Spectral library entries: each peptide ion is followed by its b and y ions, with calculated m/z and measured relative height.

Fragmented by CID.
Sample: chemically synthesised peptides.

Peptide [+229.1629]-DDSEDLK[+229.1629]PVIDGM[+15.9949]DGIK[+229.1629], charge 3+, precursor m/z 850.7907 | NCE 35
345.197 = 8 = b1
376.276 = 33 = y1
460.224 = 42 = b2
546.381 = 83 = y3
547.256 = 25 = b3
631.337 = 100 = b7^2
645.352 = 8 = y10^2
661.408 = 17 = y4
676.299 = 17 = b4
679.864 = 8 = b8^2
729.398 = 33 = b9^2
785.940 = 33 = b10^2
791.326 = 100 = b5
808.444 = 17 = y5
823.981 = 42 = y11^2
843.454 = 25 = b11^2
865.465 = 42 = y6
871.964 = 17 = b12^2
880.523 = 58 = y12^2
904.410 = 17 = b6
938.037 = 8 = y13^2
980.492 = 17 = y7
1002.995 = 33 = b14^2
1046.074 = 33 = y15^2
1088.048 = 8 = b16^2
1103.588 = 8 = y16^2
1261.668 = 8 = b7
1289.697 = 17 = y10

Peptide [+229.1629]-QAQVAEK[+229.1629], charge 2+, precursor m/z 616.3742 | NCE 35
358.229 = 53 = b1
376.276 = 77 = y1
402.245 = 4 = y5^2
429.266 = 27 = b2
505.318 = 26 = y2
557.324 = 66 = b3
576.355 = 66 = y3
656.393 = 50 = b4
675.424 = 42 = y4
727.430 = 22 = b5
803.482 = 36 = y5
856.473 = 49 = b6
874.520 = 100 = y6

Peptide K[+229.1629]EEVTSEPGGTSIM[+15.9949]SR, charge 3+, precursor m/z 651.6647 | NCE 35
262.151 = 2 = y2
409.186 = 7 = y3
452.253 = 13 = b6^2
461.227 = 100 = y9^2
487.308 = 3 = b2
516.774 = 78 = b7^2
522.270 = 4 = y4
525.748 = 5 = y10^2
565.301 = 6 = b8^2
569.264 = 4 = y11^2
593.811 = 8 = b9^2
609.302 = 12 = y5
616.350 = 6 = b3
619.788 = 16 = y12^2
622.322 = 5 = b10^2
669.322 = 1 = y13^2
672.846 = 9 = b11^2
710.350 = 4 = y6
715.419 = 7 = b4
716.362 = 7 = b12^2
733.843 = 1 = y14^2
767.372 = 5 = y7
772.904 = 6 = b13^2
798.365 = 2 = y15^2
816.466 = 6 = b5
824.393 = 4 = y8
846.422 = 2 = b14^2
889.938 = 2 = b15^2
903.498 = 13 = b6
921.446 = 61 = y9
1032.541 = 32 = b7
1050.488 = 2 = y10

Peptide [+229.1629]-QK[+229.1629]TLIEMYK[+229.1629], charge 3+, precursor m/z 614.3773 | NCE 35
335.693 = 1 = y3^2
358.229 = 8 = b1
376.276 = 35 = y1
400.215 = 5 = y4^2
408.771 = 36 = b3^2
456.757 = 6 = y5^2
465.313 = 68 = b4^2
513.299 = 8 = y6^2
521.855 = 34 = b5^2
539.339 = 31 = y2
563.823 = 24 = y7^2
586.376 = 100 = b6^2
651.896 = 31 = b7^2
670.380 = 32 = y3
715.487 = 2 = b2
733.428 = 14 = b8^2
742.452 = 5 = y8^2
799.422 = 37 = y4
816.534 = 3 = b3
912.506 = 18 = y5
929.618 = 4 = b4
1025.590 = 5 = y6
1042.703 = 3 = b5
1126.638 = 2 = y7
1171.745 = 2 = b6
1302.786 = 1 = b7

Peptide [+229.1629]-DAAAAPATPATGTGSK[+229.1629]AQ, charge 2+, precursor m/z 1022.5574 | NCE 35
345.197 = 17 = b1
416.234 = 12 = b2
487.271 = 25 = b3
558.308 = 50 = b4
573.819 = 2 = y10^2
575.371 = 2 = y3
629.346 = 81 = b5
662.403 = 3 = y4
708.388 = 2 = y13^2
719.425 = 6 = y5
726.398 = 3 = b6
743.907 = 2 = y14^2
797.435 = 14 = b7
820.473 = 4 = y6
877.494 = 10 = y7
898.483 = 30 = b8
914.004 = 17 = b16^2
949.523 = 32 = b17^2
978.542 = 9 = y8
995.536 = 1 = b9
1049.579 = 2 = y9
1066.573 = 3 = b10
1146.632 = 65 = y10
1167.621 = 3 = b11
1247.679 = 14 = y11
1318.716 = 4 = y12
1325.690 = 2 = b13
1415.769 = 100 = y13
1469.743 = 3 = b15
1486.806 = 20 = y14
1557.843 = 6 = y15
1628.880 = 4 = y16
1699.918 = 15 = y17